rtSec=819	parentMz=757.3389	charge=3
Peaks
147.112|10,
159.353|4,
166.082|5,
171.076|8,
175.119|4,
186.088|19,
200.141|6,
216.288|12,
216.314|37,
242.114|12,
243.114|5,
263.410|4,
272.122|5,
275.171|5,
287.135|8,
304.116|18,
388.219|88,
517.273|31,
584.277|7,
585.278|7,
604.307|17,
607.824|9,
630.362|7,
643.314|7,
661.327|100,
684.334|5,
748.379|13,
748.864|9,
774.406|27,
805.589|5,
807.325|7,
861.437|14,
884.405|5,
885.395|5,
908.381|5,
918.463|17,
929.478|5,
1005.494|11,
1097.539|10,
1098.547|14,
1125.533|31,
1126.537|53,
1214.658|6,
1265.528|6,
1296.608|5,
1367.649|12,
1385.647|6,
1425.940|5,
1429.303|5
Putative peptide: GQTPNHSQQDGDSGSLGSPSASR
Est. probability: 90%
Modifications: none
Monoisotopic mass: 2268.9955 Da
Mass error: -0.3 ppm
Explained intensity: 39%
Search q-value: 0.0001
Protein: Sphingomyelin phosphodiesterase 3 (SMPD3, A0A3Q1MZY8)
Position in protein: 285-307
Observed mass: 2268.995 Da
Order not shown by the fragments: G1-Q2, P4-D12, P19-S22
Identified fragments:
mz,ion
175.12,y(1)
186.09,b(2)
242.11,internal-GSP
272.12,internal-SPS
287.14,b(3)
517.27,y(5)
604.31,y(6)
643.31,y(7)-H2O
661.33,y(7)
774.41,y(8)
861.44,y(9)
918.46,y(10)
1005.49,y(11)
1265.53,b(12)

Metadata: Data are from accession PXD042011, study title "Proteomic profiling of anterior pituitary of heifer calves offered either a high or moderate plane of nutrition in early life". Sampled organism(s): Bos taurus. Sample details: material: anterior pituitary; treatment: high plane of nutrition; time: 21 weeks of age. Proteins were digested with trypsin. Spectra from Q Exactive HF, fragmentation method HCD.